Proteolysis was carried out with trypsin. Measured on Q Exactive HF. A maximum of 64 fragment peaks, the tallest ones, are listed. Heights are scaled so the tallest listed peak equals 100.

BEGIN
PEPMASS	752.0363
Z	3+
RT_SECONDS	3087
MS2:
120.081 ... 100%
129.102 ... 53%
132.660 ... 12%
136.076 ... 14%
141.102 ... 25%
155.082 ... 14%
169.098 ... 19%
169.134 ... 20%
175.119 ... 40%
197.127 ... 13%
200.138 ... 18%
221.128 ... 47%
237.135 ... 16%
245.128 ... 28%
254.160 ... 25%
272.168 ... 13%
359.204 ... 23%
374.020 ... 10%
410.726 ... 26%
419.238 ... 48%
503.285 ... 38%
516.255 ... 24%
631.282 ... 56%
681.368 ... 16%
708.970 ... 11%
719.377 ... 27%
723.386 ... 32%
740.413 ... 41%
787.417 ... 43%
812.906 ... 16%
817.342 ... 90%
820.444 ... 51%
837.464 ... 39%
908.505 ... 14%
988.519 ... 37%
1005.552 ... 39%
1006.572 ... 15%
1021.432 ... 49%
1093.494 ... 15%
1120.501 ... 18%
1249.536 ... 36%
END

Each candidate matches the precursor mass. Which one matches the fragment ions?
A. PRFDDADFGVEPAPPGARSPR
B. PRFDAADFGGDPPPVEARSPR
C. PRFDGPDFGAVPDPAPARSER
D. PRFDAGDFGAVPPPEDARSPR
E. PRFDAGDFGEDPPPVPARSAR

Answer: A (PRFDDADFGVEPAPPGARSPR). b and y ion matches: 17 for A, 5 for B, 3 for C, 5 for D and 3 for E.

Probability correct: 0.99
Identified fragments:
m/z 120.081: Imm-F
m/z 141.102: int. PA-28
m/z 155.082: int. PG
m/z 169.098: int. PA
m/z 175.119: y1
m/z 237.135: b2-17
m/z 254.160: b2
m/z 272.168: y2
m/z 359.204: y3
m/z 410.726: y8-17(2+)
m/z 419.238: y8(2+)
m/z 503.285: y10(2+)
m/z 516.255: b4
m/z 631.282: b5
m/z 719.377: y14(2+)
m/z 723.386: y7-17
m/z 740.413: y7
m/z 817.342: b7
m/z 820.444: y8-17
m/z 837.464: y8
m/z 908.505: y9
m/z 988.519: y10-17
m/z 1005.552: y10
m/z 1021.432: b9
m/z 1120.501: b10
m/z 1249.536: b11